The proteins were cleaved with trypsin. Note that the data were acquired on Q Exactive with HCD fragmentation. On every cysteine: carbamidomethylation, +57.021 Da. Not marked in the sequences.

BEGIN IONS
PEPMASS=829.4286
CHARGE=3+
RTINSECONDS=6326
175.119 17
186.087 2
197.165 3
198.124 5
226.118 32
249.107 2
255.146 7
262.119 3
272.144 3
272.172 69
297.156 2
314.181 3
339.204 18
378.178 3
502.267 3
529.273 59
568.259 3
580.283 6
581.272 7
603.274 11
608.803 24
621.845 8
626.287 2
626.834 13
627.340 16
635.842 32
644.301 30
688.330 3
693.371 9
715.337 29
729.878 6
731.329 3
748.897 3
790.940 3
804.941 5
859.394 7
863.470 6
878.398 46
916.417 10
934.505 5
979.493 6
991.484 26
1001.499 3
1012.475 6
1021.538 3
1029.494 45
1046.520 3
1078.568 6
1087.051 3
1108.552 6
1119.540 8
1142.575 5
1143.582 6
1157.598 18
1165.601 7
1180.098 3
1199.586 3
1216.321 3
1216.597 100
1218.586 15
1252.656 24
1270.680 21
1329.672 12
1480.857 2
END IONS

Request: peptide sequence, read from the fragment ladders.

Precursor m/z 829.4286 at 3+ works out to 2485.264 Da neutral mass.

y ladder (C-terminus first), start = water + proton (19.018):
y1 175.119: +156.101 = R
y2 272.172: +97.053 = P
y? 529.273: +257.101 = possibly A + W, or C(+57.02) + P, or E + Q
y? 644.301: +115.028 = possibly D
y? 715.337: +71.036 = A
y? 878.398: +163.061 = Y
y? 991.484: +113.086 = L/I
y? 1119.540: +128.056 = Q
y? 1216.597: +97.057 = P
y? 1329.672: +113.075 = L/I
Subtracting the last y ion from MH+: 1156.60 = residues not identified by this step

The b ladder begins at 1.007 (a proton) and is read from the N-terminus:
b? 314.181: +313.174 = residues not identified by this step
b? 603.274: +289.093 = possibly C(+57.02) + E
b? 731.329: +128.055 = Q
b? 859.394: +128.065 = Q
b? 916.417: +57.023 = G
b? 1029.494: +113.077 = L/I
b? 1157.598: +128.104 = K
b? 1270.680: +113.082 = L/I

Putting the steps together: [313.174 Da][289.093 Da]QQGLKLPQLYA[115.028 Da][257.101 Da]PR. This is not a full sequence. Any L could be I.

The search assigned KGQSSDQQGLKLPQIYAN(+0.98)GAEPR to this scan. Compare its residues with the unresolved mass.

313.174 Da is KGQ, whose residues add up to 313.175.
289.093 Da is SSD, whose residues add up to 289.091.
115.028 Da is N(+0.98), whose residues add up to 115.027.
257.101 Da is GAE, whose residues add up to 257.101.
The whole peptide comes to 2485.256 Da, against 2485.264 measured.

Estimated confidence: 0.99
Ions assigned: 1216.597 -> y11 | 272.172 -> y2 | 529.273 -> y5 | 878.398 -> y8 | 1029.494 -> b10 | 635.842 -> b12++ | 226.118 -> internal PQ | 644.301 -> y6 | 715.337 -> y7 | 991.484 -> y9 | 608.803 -> y11++ | 1252.656 -> b12-H2O | 1270.680 -> b12 | 339.204 -> internal LPQ | 1157.598 -> b11 | 175.119 -> y1 | 627.340 -> b12-H2O++ M+1 | 626.834 -> b12-H2O++ | 1329.672 -> y12 | 603.274 -> b6 | 916.417 -> b9 | 1119.540 -> y10 | 859.394 -> b8 | 255.146 -> y2-NH3 | 1012.475 -> b10-NH3 | 979.493 -> b18++ | 804.941 -> b15++ | 198.124 -> internal PQ-CO | 1142.575 -> y21-NH3++ | 688.330 -> internal PQIYAN(+0.98) | 1001.499 -> a10 | 731.329 -> b7 | 314.181 -> b3 | 1199.586 -> y11-NH3 | 1087.051 -> y20++ | 502.267 -> internal PQIY | 186.087 -> internal GQ | 297.156 -> b3-NH3 | 626.287 -> y6-H2O